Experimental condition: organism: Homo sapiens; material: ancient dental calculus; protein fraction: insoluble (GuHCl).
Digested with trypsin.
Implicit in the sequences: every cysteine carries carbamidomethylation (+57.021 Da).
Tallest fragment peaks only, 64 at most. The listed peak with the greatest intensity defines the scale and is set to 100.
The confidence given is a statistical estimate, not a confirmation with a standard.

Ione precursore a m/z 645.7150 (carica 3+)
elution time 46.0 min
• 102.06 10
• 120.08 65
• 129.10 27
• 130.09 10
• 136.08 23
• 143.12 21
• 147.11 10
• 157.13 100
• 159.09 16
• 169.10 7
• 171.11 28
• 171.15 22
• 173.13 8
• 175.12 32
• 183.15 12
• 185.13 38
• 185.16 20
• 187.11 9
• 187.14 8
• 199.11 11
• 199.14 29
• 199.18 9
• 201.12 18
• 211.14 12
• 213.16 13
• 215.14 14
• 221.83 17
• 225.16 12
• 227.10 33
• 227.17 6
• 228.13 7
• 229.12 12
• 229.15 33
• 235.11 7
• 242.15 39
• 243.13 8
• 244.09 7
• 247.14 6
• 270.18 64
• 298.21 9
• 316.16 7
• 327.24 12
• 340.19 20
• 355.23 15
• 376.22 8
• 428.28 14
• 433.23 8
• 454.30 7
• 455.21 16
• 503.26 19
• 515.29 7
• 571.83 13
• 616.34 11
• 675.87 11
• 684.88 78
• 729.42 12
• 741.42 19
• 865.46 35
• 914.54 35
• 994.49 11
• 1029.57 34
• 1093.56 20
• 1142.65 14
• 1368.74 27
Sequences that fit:
#1 AIGLVLPELN(+0.98)GKLIGAAQ(+0.98)R 99%
Mass error: +1.6 ppm | Intensity explained: 49% | Neutral mass: 1934.123 Da | Order taken from the database: A1-I2, P7-E8, G11-K12, G15-Q18
Interpreted peaks: {"y1": 175.12, "y5": 503.26, "y6": 616.34, "y7": 729.42, "y9": 914.54, "y10": 1029.57, "y10(2+)": 515.29, "y11": 1142.65, "y11(2+)": 571.83, "y13": 1368.74, "y13(2+)": 684.88, "y14(2+)": 741.42, "b2": 185.13, "b3": 242.15, "b4": 355.23, "b5": 454.30, "y13-H2O(2+)": 675.87, "a2": 157.13, "a4": 327.24, "int GLV": 270.18, "int LPE": 340.19, "int PELN(+0.98)": 455.21, "E immonium": 102.06}